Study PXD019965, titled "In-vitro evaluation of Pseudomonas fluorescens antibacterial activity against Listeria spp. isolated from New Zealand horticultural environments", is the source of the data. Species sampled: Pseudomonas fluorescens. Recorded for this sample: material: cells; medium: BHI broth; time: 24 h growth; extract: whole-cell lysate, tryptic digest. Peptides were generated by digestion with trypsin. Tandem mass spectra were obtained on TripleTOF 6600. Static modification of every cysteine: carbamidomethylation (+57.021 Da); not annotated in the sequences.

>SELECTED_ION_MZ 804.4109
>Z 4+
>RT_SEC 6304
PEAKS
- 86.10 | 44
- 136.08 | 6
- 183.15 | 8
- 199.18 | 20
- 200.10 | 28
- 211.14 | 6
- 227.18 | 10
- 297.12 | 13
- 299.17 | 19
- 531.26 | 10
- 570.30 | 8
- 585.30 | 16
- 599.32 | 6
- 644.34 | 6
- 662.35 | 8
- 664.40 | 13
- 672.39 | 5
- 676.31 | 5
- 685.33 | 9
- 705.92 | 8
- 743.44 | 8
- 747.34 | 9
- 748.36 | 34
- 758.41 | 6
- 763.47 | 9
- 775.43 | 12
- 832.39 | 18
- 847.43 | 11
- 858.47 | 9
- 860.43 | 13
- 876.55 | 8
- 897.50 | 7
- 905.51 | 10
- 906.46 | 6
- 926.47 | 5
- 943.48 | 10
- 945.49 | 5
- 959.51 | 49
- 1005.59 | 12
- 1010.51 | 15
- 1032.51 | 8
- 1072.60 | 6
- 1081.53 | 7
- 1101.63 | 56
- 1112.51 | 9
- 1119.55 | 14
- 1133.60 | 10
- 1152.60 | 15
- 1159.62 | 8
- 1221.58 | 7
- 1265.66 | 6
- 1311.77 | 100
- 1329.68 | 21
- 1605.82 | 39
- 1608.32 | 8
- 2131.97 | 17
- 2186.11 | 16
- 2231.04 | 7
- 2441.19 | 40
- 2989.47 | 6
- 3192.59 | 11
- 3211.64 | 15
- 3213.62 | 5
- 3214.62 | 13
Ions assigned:
570.30  y5
685.33  y6 +D
832.39  y7 +F
945.49  y8 +I
1032.51  y9 +S
1119.55  y10 +S
1329.68  y12 +PL
227.18  b2 +IL
662.35  b6
775.43  b7 +L
943.48  b17^2
1265.66  b23^2
644.34  b6-H2O
758.41  b7-NH3
199.18  a2
3214.62  parent
86.10  immonium L/I
136.08  immonium Y
Top candidate: ILGYNTLPLVSSDFNHNPLSSIFDANHTK, probability 0.90
PTMs: none | Elemental formula: C145H220N38O45 | Precursor mass error: +1.6 ppm | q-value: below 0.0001
Apparently also in the isolation window: QGQMPAQEALQGNDKVHLLAAYVYSLTHQ, 4+, precursor 803.41. Ions: y5 585.30, y6 748.36, y7 847.43, y9 1081.53